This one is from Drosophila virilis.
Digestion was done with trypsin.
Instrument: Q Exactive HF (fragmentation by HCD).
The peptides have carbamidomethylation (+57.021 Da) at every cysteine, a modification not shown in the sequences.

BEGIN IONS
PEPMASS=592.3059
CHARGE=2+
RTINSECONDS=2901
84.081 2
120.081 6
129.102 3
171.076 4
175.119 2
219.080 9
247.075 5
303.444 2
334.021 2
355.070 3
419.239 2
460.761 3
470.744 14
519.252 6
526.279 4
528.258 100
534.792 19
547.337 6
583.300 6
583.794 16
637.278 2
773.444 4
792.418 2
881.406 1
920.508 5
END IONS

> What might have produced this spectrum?
DMFSRPFRK - almost certain

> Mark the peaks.
84.081 imm(K-NH3)
120.081 imm(F)
129.102 y1-H2O
219.080 a2
247.075 b2
460.761 y7-NH3^2
519.252 b8^2
526.279 y8-NH3^2
534.792 y8^2
547.337 y4
583.300 parent-H2O^2
583.794 parent-NH3^2
637.278 b5
773.444 y6-NH3
881.406 b7
920.508 y7-NH3

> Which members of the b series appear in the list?
b2, b5, b7 and b8.

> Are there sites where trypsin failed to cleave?
1, after R8.

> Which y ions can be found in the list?
y4 and y8.